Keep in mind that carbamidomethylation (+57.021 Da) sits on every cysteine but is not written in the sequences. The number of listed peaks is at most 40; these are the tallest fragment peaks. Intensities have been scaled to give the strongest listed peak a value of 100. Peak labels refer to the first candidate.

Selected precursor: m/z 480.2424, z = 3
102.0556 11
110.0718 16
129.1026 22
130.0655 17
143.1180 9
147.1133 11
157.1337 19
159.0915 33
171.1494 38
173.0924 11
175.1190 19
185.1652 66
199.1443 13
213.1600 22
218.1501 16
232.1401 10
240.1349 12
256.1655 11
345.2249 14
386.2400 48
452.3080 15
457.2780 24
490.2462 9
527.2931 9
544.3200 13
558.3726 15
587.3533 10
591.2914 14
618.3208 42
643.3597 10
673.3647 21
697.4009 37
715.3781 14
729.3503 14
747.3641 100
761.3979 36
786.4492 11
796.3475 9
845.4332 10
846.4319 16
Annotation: {"147.11": "y(1)", "218.15": "y(2)", "386.24": "y(4)", "457.28": "y(5)", "643.36": "y(6)", "129.10": "y(1)-H2O", "102.06": "Imm-E", "110.07": "Imm-H", "159.09": "Imm-W"}
ID: GGVHTAEGSWAPAAK - 90%
PTMs: none; Precursor mass error: +3.7 ppm; Explained intensity: 23%; Bond coverage: 5 of 14; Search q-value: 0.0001; Measured neutral mass: 1437.705 Da; Residues the ladder does not order: G1-S9, P12-A13

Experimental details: Sample: Burkholderia sp. H5.7(2011). Conditions of this sample: strain: SRS-46; genome: SAMN08567954; material: cells; treatment: untreated (no uranium); dose: 0 µM uranium; time: 1 day; medium: 4 M medium with 0.04% yeast extract. The proteins underwent trypsin digestion. The spectra were recorded on Q Exactive.